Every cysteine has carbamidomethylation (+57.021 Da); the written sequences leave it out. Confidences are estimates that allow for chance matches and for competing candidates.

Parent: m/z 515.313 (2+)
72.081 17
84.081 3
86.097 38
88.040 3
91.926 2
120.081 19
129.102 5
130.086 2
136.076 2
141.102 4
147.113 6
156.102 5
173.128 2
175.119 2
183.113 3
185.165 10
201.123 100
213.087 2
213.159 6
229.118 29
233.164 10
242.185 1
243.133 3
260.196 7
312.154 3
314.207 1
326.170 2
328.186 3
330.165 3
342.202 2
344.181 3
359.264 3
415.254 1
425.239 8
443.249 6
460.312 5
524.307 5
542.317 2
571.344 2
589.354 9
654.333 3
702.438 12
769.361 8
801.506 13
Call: DIVIETVLK - confident, 99%
Share of listed intensity explained: 79%
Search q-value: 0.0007
Taxon: Thermoclostridium stercorarium
Residues whose order the peaks leave open: D1-I2
Peak identities:
a2 201.123
imm L/I 86.097
b2 229.118
imm V 72.081
y7 801.506
y6 702.438
int(IV-28) 185.165
y5 589.354
y2 260.196
int(VIET) 443.249
y1 147.113
int(IV) 213.159
y4 460.312
y1-18 129.102
b3 328.186
imm K-17 84.081
int(IET) 344.181
int(IE) 243.133
int(ETV-18) 312.154
int(ETV) 330.165
y3 359.264
a1 88.040
int(IET-18) 326.170
y1-17 130.086
y5-18 571.344
int(VIE) 342.202
y2-18 242.185
int(TVL) 314.207

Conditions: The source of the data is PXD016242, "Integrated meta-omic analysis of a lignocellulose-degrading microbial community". Digested with trypsin. Note that the data were acquired on Q Exactive with HCD fragmentation.